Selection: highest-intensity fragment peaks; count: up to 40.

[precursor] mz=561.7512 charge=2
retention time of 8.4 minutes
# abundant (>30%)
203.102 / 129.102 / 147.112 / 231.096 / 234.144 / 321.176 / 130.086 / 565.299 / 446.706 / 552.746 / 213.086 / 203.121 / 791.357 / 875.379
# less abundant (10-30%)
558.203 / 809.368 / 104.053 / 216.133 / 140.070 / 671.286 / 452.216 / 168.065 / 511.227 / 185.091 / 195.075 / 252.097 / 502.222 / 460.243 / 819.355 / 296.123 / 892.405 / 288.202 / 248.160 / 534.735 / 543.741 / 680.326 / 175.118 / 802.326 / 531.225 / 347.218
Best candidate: TDPEC(triox)TAPIK
Confidence: 0.35
Could also be: TESGREC(cam)QR, 0.15
Fragment matches (best match):
147.11 y1+
680.33 y6+
809.37 y7+
511.23 y9++
129.10 y1-H2O+
130.09 y1-NH3+
791.36 y7-H2O+
502.22 y9-H2O++
296.12 b3-H2O+
552.75 precursor-H2O++

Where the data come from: Sample organism: Homo sapiens. Sample details: strain: HEK293T; material: cell lysate; extract: anti-FLAG immunoprecipitate, 3×FLAG peptide eluate; time: 48 h after transfection. The digestion used trypsin. The instrument in this experiment was Q Exactive HF; ions were fragmented by HCD.